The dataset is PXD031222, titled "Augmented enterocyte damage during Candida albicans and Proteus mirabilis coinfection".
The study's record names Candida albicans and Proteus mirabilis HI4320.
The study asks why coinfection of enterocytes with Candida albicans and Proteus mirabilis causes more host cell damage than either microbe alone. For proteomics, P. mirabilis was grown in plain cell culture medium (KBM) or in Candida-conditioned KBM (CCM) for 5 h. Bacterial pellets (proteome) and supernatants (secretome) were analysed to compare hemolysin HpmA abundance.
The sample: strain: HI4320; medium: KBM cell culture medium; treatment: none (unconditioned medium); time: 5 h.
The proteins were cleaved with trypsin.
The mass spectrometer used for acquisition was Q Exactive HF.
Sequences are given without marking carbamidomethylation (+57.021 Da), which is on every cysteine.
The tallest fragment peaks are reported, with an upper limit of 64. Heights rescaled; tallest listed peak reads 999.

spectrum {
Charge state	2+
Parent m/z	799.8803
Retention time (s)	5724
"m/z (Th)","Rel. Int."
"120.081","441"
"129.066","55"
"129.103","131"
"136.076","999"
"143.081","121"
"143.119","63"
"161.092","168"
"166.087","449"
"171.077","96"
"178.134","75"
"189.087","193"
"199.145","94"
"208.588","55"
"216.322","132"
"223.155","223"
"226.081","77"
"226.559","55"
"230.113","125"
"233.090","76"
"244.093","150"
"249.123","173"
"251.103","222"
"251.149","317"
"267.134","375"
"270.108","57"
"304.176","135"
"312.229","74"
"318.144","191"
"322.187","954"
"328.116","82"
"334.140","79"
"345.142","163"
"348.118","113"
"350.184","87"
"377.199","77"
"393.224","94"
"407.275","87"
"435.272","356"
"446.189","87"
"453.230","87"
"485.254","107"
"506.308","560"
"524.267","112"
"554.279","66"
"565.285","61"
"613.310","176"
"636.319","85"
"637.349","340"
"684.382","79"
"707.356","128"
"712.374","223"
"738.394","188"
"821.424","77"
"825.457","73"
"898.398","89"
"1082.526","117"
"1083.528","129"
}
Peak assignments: 166.087 y1 +F, 267.134 y2 +T, 322.187 b3 +LAH, 435.272 b4 +L, 506.308 b5 +A, 637.349 b6 +M, 738.394 b7 +T, 1082.526 b10 +TQD, 249.123 y2-18, 304.176 b3-18, 407.275 a4, 161.092 ST-28 internal, 171.077 ST-18 internal, 189.087 ST internal, 223.155 HL-28 internal, 230.113 TQ internal, 233.090 YS-18 internal, 244.093 QD internal, 251.103 YS internal, 251.149 HL internal, 345.142 TQD internal, 393.224 AHLA internal, 446.189 TTQD internal, 453.230 HLAM internal, 120.081 immonium F, 136.076 immonium Y, 1083.528 b10 isotope
Proposed peptide: LAHLAMTTQDYSTF 0.99
Modified residues: none
Calculated monoisotopic mass: 1597.7446 Da
Precursor error: +0.9 ppm
Backbone bonds with an ion: 8 of 13
Protein match: Ferritin (ftnA, B4EVN1)
Residues: 104-117
Precursor neutral mass: 1597.746 Da
Termini: one end was not made by the enzyme